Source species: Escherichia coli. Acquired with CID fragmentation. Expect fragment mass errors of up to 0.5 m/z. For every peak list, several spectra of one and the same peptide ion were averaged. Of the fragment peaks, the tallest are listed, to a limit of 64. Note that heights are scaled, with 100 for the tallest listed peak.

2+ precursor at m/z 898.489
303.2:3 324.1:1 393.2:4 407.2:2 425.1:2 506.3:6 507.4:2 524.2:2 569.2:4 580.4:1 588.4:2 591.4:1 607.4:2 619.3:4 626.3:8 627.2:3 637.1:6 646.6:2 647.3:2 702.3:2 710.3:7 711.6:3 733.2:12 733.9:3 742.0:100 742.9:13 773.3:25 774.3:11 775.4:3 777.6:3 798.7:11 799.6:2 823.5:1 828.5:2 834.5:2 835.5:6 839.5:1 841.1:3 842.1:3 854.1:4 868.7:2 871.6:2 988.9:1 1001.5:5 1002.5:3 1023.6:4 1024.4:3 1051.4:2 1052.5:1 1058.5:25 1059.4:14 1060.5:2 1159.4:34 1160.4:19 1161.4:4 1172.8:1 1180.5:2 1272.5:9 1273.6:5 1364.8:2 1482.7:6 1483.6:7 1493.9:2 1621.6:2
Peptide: LSIPLITGLDFGHEQR (99%)
PTMs: none
Chemical formula: C81H130N22O24
Residues the ladder does not order: P4-L5, L9-D10
Identified fragments: y2+ at 303.2 | b4-H2O+ at 393.2 | b5-H2O+ at 506.3 | b5-H2O+ M+1 at 507.4 | y4+ at 569.2 | b6-H2O+ at 619.3 | y5+ at 626.3 | y5+ M+1 at 627.2 | a7+ at 710.3 | y13-H2O++ or y13-NH3++ at 733.2 | y13++ at 742.0 | y6+ at 773.3 | y6+ M+1 at 774.3 | b8-H2O+ at 777.6 | y14++ at 798.7 | y15++ at 842.1 | y8+ at 1001.5 | y8+ M+1 at 1002.5 | b10+ at 1023.6 | b10+ M+1 at 1024.4 | y9+ at 1058.5 | y9+ M+1 at 1059.4 | y10+ at 1159.4 | y10+ M+1 at 1160.4 | y11+ at 1272.5 | y11+ M+1 at 1273.6 | b13+ at 1364.8 | y13+ at 1482.7 | b14+ at 1493.9 | b15+ at 1621.6